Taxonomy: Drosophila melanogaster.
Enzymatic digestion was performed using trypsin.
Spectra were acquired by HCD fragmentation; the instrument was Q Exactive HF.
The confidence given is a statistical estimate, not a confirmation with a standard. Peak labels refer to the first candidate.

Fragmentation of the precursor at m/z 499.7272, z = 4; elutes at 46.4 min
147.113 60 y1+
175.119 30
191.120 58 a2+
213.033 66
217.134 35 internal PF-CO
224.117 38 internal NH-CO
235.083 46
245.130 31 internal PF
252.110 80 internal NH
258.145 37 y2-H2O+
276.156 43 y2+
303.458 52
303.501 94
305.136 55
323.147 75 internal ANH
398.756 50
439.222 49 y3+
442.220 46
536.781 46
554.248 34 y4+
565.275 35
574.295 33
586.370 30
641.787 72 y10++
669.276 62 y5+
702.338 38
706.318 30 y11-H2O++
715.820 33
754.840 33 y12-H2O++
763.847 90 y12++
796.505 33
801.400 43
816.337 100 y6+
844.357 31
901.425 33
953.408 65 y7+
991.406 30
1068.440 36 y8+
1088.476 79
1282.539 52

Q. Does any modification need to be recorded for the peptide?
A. None.

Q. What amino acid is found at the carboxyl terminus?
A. The residue is lysine (K).

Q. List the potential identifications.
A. FANHPFTLDHFDDYEK (99%)

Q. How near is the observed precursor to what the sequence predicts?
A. Since the calculated m/z is 499.7272, the error works out to -0.1 ppm.

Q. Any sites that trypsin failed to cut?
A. No, none.

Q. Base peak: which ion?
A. The peak at m/z 816.337 is y6+: the last 6 residues (FDDYEK), charge 1+.

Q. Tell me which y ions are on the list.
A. y1, y2, y3, y4, y5, y6, y7, y8, y10 and y12.